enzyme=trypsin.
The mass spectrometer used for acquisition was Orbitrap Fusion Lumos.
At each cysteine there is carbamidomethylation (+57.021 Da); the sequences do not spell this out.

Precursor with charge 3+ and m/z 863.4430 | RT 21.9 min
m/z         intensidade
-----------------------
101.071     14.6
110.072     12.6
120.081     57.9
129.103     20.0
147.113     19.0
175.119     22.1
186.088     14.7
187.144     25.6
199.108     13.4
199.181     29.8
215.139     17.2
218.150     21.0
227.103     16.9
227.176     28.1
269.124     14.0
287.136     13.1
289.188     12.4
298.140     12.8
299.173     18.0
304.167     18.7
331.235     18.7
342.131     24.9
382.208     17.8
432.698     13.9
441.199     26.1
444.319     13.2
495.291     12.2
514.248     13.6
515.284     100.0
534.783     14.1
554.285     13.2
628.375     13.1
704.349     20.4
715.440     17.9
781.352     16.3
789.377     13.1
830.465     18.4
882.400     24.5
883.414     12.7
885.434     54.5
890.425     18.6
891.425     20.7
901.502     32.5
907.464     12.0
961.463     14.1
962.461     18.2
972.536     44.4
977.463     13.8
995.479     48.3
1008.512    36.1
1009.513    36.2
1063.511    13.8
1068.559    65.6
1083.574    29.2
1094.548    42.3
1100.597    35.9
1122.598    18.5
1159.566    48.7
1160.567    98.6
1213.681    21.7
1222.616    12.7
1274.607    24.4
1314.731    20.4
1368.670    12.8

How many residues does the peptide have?
Length: 24 residues.

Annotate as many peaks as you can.
101.071  Imm-Q
110.072  Imm-H
129.103  y1-H2O
147.113  y1
218.150  y2
289.188  y3
298.140  int. PEA
299.173  int. QGL
342.131  int. PED
432.698  b8-H2O++
441.199  int. PEDV
515.284  y5
534.783  y10++
554.285  int. PEDVI
704.349  b13++
781.352  b7
882.400  b8
977.463  b9-H2O
995.479  b9
1068.559  y10
1094.548  b10
1222.616  b11

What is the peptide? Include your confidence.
{"HGLSEEQTLVQQGLPEDVIPEAAK": "99%"}

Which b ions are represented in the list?
b7, b8, b9, b10, b11 and b13.

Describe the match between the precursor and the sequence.
Since the calculated m/z is 863.4449, the error works out to -2.2 ppm.

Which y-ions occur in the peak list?
y1, y2, y3, y5 and y10.